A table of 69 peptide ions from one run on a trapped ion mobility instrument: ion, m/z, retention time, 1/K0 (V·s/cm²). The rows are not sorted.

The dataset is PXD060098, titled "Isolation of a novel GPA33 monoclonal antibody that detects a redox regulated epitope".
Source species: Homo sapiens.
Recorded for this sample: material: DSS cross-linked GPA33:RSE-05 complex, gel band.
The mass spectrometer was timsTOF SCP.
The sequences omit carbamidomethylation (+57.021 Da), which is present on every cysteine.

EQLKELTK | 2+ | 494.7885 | 20.8 min | 0.828
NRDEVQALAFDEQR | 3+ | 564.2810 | 37.4 min | 0.856
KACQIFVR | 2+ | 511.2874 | 26.4 min | 0.843
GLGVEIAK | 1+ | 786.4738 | 33.7 min | 1.351
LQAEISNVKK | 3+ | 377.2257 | 23.2 min | 0.708
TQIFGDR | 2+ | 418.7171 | 27.6 min | 0.766
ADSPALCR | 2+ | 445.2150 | 19.4 min | 0.786
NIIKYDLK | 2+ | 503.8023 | 33.2 min | 0.862
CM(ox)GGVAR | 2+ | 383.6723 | 11.3 min | 0.740
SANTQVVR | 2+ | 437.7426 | 14.6 min | 0.766
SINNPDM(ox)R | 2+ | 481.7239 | 15.1 min | 0.818
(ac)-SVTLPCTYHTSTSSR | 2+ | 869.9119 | 38.4 min | 1.130
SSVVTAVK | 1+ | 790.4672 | 21.7 min | 1.313
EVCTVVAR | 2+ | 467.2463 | 22.7 min | 0.801
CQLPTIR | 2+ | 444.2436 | 33.0 min | 0.820
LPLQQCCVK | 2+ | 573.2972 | 30.0 min | 0.879
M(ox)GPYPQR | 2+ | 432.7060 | 16.8 min | 0.754
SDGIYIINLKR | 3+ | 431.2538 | 46.6 min | 0.766
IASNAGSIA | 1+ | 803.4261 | 25.3 min | 1.275
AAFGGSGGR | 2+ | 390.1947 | 15.2 min | 0.731
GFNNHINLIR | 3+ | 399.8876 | 38.1 min | 0.753
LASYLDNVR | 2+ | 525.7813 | 35.9 min | 0.856
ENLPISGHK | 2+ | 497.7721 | 22.8 min | 0.824
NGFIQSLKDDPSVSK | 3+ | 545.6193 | 38.7 min | 0.853
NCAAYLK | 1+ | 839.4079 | 21.3 min | 1.344
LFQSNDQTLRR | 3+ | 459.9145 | 27.0 min | 0.760
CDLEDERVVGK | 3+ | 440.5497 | 26.2 min | 0.753
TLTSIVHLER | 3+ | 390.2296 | 41.1 min | 0.766
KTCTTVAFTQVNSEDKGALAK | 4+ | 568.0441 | 33.9 min | 0.835
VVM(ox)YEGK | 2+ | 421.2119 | 17.5 min | 0.771
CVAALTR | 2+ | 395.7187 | 22.9 min | 0.750
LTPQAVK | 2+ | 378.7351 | 19.6 min | 0.730
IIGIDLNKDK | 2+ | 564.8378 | 36.3 min | 0.917
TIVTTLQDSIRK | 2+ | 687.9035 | 43.4 min | 0.990
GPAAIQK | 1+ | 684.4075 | 13.8 min | 1.192
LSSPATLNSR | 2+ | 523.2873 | 29.8 min | 0.849
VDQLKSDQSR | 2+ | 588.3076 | 12.6 min | 0.894
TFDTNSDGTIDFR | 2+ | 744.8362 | 41.5 min | 0.984
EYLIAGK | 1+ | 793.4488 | 29.6 min | 1.319
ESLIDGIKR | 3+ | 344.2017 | 39.3 min | 0.711
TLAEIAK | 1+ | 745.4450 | 25.9 min | 1.303
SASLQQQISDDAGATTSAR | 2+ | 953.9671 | 37.0 min | 1.119
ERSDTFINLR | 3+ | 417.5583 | 37.4 min | 0.743
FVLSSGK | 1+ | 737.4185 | 27.8 min | 1.299
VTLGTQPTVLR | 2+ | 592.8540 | 39.7 min | 0.903
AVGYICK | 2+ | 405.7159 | 23.2 min | 0.763
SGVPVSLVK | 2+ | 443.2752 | 37.7 min | 0.767
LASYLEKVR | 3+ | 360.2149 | 32.2 min | 0.743
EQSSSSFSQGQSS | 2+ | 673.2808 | 16.7 min | 0.929
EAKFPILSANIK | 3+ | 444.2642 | 48.7 min | 0.799
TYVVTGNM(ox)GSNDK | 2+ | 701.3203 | 21.1 min | 0.959
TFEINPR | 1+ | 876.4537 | 32.4 min | 1.358
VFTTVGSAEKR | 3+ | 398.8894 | 23.1 min | 0.759
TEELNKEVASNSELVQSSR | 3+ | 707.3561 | 33.6 min | 0.873
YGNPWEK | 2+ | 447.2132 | 28.3 min | 0.795
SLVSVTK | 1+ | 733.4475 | 26.1 min | 1.271
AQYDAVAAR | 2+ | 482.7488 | 21.2 min | 0.823
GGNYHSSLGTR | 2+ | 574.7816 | 15.5 min | 0.888
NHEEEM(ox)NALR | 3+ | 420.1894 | 14.1 min | 0.737
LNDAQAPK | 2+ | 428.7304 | 14.1 min | 0.792
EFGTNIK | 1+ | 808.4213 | 26.1 min | 1.315
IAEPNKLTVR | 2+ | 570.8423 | 27.4 min | 0.888
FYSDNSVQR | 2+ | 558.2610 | 22.1 min | 0.875
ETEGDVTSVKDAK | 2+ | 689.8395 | 18.4 min | 1.002
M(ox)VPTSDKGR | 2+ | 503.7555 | 10.3 min | 0.827
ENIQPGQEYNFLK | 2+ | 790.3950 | 46.3 min | 1.027
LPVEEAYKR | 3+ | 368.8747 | 25.5 min | 0.737
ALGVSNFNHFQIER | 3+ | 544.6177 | 48.2 min | 0.827
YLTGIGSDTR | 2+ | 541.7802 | 30.6 min | 0.878